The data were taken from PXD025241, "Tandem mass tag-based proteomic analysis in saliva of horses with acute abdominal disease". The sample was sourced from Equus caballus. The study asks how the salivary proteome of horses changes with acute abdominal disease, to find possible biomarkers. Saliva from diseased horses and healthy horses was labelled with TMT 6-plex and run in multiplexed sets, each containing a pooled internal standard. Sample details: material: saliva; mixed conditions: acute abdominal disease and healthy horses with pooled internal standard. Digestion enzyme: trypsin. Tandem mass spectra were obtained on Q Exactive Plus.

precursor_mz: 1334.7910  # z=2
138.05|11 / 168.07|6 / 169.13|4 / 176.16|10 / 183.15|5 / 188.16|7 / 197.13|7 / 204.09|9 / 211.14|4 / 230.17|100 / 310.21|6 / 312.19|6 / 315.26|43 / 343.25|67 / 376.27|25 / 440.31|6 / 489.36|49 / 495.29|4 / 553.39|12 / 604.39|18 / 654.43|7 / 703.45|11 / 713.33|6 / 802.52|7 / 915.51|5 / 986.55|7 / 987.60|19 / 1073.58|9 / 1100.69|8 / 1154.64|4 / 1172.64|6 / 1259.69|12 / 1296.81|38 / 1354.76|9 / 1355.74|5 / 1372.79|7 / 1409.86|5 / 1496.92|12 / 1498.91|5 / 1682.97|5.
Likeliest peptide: (+229.16)-IPITC(+57.02)TASVSLPVIGQVVDLK(+229.16), very strong, 99%
PTMs: a TMT 6/10/11-plex tag on the N-terminus, carbamidomethylation on C5 and a TMT 6/10/11-plex tag on K21
Chemical formula: C115[13C]8H212N26[15N]2O34S
Mass error: +0.9 ppm
Cleavages seen: 17 of 20
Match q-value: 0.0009
Order not fixed by the main ion series: C5-T6, P12-V13, G15-Q16
Fragment assignments: 169.13 is int PV-CO; 183.15 is int PI-CO; 197.13 is int PV; 211.14 is int PI; 230.17 is tag ion; 310.21 is int LPV; 312.19 is int PIT; 315.26 is a1; 343.25 is b1; 376.27 is y1; 440.31 is b2; 489.36 is y2; 495.29 is int PVIGQ; 553.39 is b3; 604.39 is y3; 654.43 is b4; 703.45 is y4; 802.52 is y5; 915.51 is b6; 986.55 is b7; 987.60 is y7; 1073.58 is b8; 1100.69 is y8; 1154.64 is b9-H2O; 1259.69 is b10; 1296.81 is y10; 1354.76 is b11-H2O; 1496.92 is y12